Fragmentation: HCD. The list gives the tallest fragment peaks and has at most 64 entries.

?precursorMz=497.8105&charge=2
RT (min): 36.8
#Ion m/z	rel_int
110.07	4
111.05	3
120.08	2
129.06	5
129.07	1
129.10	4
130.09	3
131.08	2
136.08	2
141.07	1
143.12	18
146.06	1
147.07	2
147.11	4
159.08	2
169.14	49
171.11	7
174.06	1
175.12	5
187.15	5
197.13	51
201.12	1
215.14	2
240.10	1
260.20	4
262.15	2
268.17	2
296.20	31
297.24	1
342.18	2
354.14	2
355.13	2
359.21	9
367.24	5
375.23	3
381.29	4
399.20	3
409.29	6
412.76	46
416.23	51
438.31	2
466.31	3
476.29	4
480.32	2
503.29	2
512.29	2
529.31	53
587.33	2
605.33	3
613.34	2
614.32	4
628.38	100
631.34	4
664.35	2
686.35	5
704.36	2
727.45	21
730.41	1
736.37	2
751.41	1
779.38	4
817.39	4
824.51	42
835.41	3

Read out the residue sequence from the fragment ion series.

The precursor m/z of 497.8105 at charge 2+ translates to a neutral mass of 993.606 Da.

Beginning at water plus a proton (19.018), read the y ions from the C-terminus:
y1 175.12: +156.10 = R
y2 262.15: +87.03 = S
y3 359.21: +97.06 = P
y4 416.23: +57.02 = G
y5 529.31: +113.08 = L/I
y6 628.38: +99.07 = V
y7 727.45: +99.07 = V
y8 824.51: +97.06 = P
The whole peptide (MH+) lies 170.10 above the last y ion, matching a gap that fits A + V, or G + L/I (order open)

For the b series, read from the N-terminus and start from a proton (1.007):
b2 171.11: +170.10 = a gap that fits A + V, or G + L/I (order open)
b3 268.17: +97.06 = P
b4 367.24: +99.07 = V
b5 466.31: +99.07 = V

Sequence with mass gaps: (170.10 Da)PVVLGPSR. Leu and Ile weigh the same, so both are written L.

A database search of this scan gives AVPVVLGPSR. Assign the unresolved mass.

170.10 = AV (calculated 170.106)
Total: 993.597 Da calculated, 993.606 Da from the precursor.

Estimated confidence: confident
Fragment annotation:
143.12 → a2
169.14 → VP-CO internal
171.11 → b2
175.12 → y1
197.13 → VP internal
262.15 → y2
268.17 → b3
296.20 → VPV internal
342.18 → y3-NH3
359.21 → y3
367.24 → b4
399.20 → y4-NH3
409.29 → PVVL internal
412.76 → y8^2+
416.23 → y4
438.31 → a5
466.31 → b5
512.29 → y5-NH3
529.31 → y5
628.38 → y6
727.45 → y7
824.51 → y8